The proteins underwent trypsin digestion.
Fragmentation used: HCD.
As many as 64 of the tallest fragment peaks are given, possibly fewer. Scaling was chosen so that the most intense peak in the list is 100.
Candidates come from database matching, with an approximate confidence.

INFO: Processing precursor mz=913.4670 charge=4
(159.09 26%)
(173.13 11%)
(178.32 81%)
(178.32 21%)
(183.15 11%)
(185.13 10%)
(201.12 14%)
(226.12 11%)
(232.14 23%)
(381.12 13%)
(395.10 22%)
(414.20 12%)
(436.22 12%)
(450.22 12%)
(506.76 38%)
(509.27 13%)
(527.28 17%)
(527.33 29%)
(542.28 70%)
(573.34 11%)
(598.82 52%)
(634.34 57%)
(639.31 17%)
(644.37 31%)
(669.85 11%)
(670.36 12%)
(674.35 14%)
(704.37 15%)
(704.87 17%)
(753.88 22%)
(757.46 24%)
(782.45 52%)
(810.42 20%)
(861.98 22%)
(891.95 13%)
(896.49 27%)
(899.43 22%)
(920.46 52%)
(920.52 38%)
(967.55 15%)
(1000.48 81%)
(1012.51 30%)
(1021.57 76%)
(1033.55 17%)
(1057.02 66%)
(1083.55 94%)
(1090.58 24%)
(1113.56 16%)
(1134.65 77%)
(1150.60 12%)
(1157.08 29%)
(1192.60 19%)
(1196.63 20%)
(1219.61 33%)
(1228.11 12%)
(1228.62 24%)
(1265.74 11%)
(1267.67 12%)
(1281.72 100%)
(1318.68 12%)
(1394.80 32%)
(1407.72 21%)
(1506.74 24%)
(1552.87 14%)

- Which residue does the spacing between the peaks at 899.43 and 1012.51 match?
  The gap is 113.08, which matches leucine or isoleucine (L/I), residue mass 113.08.

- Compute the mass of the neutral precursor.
  By the relation M = (m/z − 1.00728) × 4, M is 3649.839 Da.

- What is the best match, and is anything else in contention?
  {"LPGADANPYLAIAASLLC[+57.0215]GYIGMVEGHNPSAPVVGR": "98%"}

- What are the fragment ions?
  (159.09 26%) [?]
(173.13 11%) [internal SL-CO]
(178.32 81%) [?]
(178.32 21%) [?]
(183.15 11%) [a_2+]
(185.13 10%) [internal LA]
(201.12 14%) [internal SL]
(226.12 11%) [internal PGA]
(232.14 23%) [y_2+]
(381.12 13%) [internal C[+57.0215]GY]
(395.10 22%) [?]
(414.20 12%) [?]
(436.22 12%) [b_5-H2O+]
(450.22 12%) [?]
(506.76 38%) [?]
(509.27 13%) [?]
(527.28 17%) [?]
(527.33 29%) [y_5+]
(542.28 70%) [?]
(573.34 11%) [?]
(598.82 52%) [?]
(634.34 57%) [?]
(639.31 17%) [b_7+]
(644.37 31%) [?]
(669.85 11%) [?]
(670.36 12%) [?]
(674.35 14%) [?]
(704.37 15%) [?]
(704.87 17%) [?]
(753.88 22%) [y_15++]
(757.46 24%) [?]
(782.45 52%) [y_8+]
(810.42 20%) [y_16++]
(861.98 22%) [?]
(891.95 13%) [y_17++]
(896.49 27%) [y_9+]
(899.43 22%) [b_9+]
(920.46 52%) [y_18++]
(920.52 38%) [?]
(967.55 15%) [?]
(1000.48 81%) [y_19++]
(1012.51 30%) [b_10+]
(1021.57 76%) [?]
(1033.55 17%) [y_10+]
(1057.02 66%) [y_20++]
(1083.55 94%) [b_11+]
(1090.58 24%) [y_11+]
(1113.56 16%) [y_21++]
(1134.65 77%) [?]
(1150.60 12%) [?]
(1157.08 29%) [y_22++]
(1192.60 19%) [y_23++]
(1196.63 20%) [b_12+]
(1219.61 33%) [y_12+]
(1228.11 12%) [y_24++]
(1228.62 24%) [y_24++ M+1]
(1265.74 11%) [?]
(1267.67 12%) [b_13+]
(1281.72 100%) [?]
(1318.68 12%) [y_13+]
(1394.80 32%) [?]
(1407.72 21%) [b_15-H2O+]
(1506.74 24%) [y_15+]
(1552.87 14%) [?]

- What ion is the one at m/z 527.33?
  The ion y_5+ accounts for m/z 527.33: the last 5 residues (PVVGR), charge 1+.

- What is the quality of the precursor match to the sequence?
  Calc. m/z 913.4669, error +0.1 ppm.